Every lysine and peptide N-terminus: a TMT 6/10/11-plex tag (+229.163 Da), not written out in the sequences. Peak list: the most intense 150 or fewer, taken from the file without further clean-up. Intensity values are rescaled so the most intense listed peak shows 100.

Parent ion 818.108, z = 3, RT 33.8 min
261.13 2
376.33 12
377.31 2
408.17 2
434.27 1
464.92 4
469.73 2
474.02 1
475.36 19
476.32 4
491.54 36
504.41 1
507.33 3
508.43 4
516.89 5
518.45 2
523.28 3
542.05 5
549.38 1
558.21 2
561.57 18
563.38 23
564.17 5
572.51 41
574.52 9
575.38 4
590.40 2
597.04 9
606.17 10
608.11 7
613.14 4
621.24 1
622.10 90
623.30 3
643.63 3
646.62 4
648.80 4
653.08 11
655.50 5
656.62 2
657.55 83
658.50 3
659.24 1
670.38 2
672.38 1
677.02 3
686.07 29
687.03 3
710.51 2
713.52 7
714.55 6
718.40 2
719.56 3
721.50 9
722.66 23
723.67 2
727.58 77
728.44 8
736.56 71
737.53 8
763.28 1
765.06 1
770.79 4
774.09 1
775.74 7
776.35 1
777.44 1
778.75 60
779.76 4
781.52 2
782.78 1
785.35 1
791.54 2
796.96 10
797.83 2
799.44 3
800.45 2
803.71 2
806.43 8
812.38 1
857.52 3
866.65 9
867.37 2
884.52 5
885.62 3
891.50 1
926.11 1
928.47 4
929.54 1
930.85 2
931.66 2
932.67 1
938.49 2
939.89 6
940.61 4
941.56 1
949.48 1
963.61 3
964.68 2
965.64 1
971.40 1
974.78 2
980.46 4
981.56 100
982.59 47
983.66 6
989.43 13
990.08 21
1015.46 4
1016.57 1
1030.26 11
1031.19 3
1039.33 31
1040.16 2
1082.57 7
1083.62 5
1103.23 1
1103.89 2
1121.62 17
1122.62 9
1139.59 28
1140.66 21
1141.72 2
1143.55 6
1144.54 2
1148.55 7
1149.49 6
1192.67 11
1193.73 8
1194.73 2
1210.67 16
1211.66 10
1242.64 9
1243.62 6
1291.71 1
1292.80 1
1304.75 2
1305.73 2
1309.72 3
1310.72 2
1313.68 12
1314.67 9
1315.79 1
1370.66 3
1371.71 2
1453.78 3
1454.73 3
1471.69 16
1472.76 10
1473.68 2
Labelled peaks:
  376.33 y1
  377.31 y1 13C
  475.36 y2
  476.32 y2 13C
  491.54 y6 2+
  523.28 b3
  572.51 b8 2+
  574.52 y3
  575.38 y3 13C
  597.04 y9-H2O 2+
  606.17 y9 2+
  622.10 b9 2+
  655.50 y10 2+
  657.55 b10 2+
  686.07 b11 2+
  719.56 y11 2+
  721.50 y4
  722.66 y17 3+
  727.58 b12-H2O 2+
  736.56 b12 2+
  799.44 b5
  866.65 b14 2+
  884.52 y5
  885.62 y5 13C
  928.47 b6
  929.54 b6 13C
  981.56 y6
  982.59 y6 13C
  989.43 b16 2+
  1015.46 b7
  1016.57 b7 13C
  1030.26 b17-H2O 2+
  1039.33 b17 2+
  1082.57 y7
  1121.62 y8-H2O
  1139.59 y8
  1140.66 y8 13C
  1143.55 b8
  1144.54 b8 13C
  1192.67 y9-H2O
  1193.73 y9-H2O 13C
  1210.67 y9
  1211.66 y9 13C
  1242.64 b9
  1243.62 b9 13C
  1309.72 y10
  1310.72 y10 13C
  1313.68 b10
  1314.67 b10 13C
  1370.66 b11
  1371.71 b11 13C
  1453.78 b12-H2O
  1454.73 b12-NH3
  1471.69 b12
  1472.76 b12 13C
Possible identities: {"GHVFEESQVAGTPM[Dioxidation]FVVK": "90%"}
Chemical formula: C105[13C]8H176N24[15N]2O32S; Monoisotopic mass: 2451.2874 Da; Share of listed intensity explained: 71%; From protein: Elongation factor 2 (EEF2, P13639); Protein positions: 768-785; Organism: Homo sapiens

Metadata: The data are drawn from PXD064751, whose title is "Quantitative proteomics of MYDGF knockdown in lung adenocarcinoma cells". The sample under study is from Homo sapiens. The digest was prepared with trypsin. Instrument: Orbitrap Fusion Lumos, CID. MS2 resolution: low (0.5 m/z tolerance).